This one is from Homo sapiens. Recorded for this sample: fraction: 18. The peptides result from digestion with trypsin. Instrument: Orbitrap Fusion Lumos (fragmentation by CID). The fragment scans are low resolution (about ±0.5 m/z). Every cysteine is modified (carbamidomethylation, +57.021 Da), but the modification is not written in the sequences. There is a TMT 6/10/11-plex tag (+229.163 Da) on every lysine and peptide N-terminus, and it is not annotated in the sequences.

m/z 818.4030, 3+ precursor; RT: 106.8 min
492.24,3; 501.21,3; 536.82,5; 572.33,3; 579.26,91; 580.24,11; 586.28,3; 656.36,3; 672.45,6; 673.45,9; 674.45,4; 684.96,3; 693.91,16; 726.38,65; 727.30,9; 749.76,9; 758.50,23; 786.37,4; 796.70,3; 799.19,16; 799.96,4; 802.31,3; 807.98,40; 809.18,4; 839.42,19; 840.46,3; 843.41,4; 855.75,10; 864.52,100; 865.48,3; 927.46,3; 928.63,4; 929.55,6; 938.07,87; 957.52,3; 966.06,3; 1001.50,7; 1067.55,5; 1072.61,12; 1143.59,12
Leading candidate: QVEEQSAAANEEVLFPFCR [99%]
Modifications: only the fixed ones
Formula: C104[13C]4H166N27[15N]O35S
Monoisotopic mass: 2452.1896 Da
Mass error: -1.0 ppm
Backbone bonds with an ion: 10 of 18
Protein: Centrosomal protein of 170 kDa (CEP170, Q5SW79)
Position in protein: 218-236
Residues the ladder does not order: Q1-E3, E4-Q5, S6-A7, N10-E11, P16-R19
Explained peaks: 572.33: b9^2+, 579.26: y4, 580.24: y4 isotope, 586.28: b3, 684.96: b11-18^2+, 693.91: b11^2+, 726.38: y5, 727.30: y5 isotope, 758.50: b12^2+, 807.98: b13^2+, 839.42: y6, 840.46: y6 isotope, 843.41: b5, 864.52: b14^2+, 938.07: b15^2+, 1001.50: b7, 1067.55: y8, 1072.61: b8, 1143.59: b9